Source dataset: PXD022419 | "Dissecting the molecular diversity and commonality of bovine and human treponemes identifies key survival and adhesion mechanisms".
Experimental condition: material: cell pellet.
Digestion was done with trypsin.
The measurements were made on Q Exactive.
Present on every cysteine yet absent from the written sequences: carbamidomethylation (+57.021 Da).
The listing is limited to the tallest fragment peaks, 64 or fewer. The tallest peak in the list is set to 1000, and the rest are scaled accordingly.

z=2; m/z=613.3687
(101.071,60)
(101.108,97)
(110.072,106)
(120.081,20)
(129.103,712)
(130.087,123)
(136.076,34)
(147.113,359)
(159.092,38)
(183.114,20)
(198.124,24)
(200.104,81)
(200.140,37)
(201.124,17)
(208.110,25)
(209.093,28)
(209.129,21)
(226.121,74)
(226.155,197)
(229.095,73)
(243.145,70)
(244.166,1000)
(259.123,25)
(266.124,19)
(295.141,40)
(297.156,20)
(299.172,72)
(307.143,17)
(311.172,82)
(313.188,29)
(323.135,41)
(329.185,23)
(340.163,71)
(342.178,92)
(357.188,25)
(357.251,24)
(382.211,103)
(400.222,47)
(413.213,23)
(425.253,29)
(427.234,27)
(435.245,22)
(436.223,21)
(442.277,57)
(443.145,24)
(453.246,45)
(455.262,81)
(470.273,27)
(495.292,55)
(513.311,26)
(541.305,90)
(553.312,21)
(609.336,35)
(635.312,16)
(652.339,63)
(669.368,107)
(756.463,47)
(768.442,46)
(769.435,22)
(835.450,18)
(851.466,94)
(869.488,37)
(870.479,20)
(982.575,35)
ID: KNNIAQVTIPK (confidence 0.99)
Chemical formula: C54H96N16O16
Calculated mass: 1224.7190 Da
Error: +3.1 ppm
Intensity explained: 81%
Cleavages seen: 9 of 10
Source protein: Leucine-rich repeat domain-containing protein (FUT82_03380, A0A0B7GWD2)
Location: 169-179
Observed mass: 1224.723 Da
Order not shown by the fragments: K1-N2
Interpreted peaks: 147.113 y1, 244.166 y2, 357.251 y3, 756.463 y7, 243.145 b2, 357.188 b3, 470.273 b4, 541.305 b5, 669.368 b6, 768.442 b7, 869.488 b8, 435.245 b8++, 982.575 b9, 129.103 y1-H2O, 130.087 y1-NH3, 226.155 y2-H2O, 226.121 b2-NH3, 340.163 b3-NH3, 453.246 b4-NH3, 652.339 b6-NH3, 851.466 b8-H2O, 101.108 a1, 442.277 a4, 513.311 a5, 183.114 int. VT-H2O, 200.104 int. AQ, 201.124 int. VT, 229.095 int. NN, 299.172 int. NIA, 311.172 int. QVT-H2O, 313.188 int. IAQ, 329.185 int. QVT, 342.178 int. NNI, 400.222 int. AQVT, 413.213 int. NNIA, 427.234 int. NIAQ, 101.071 Q immonium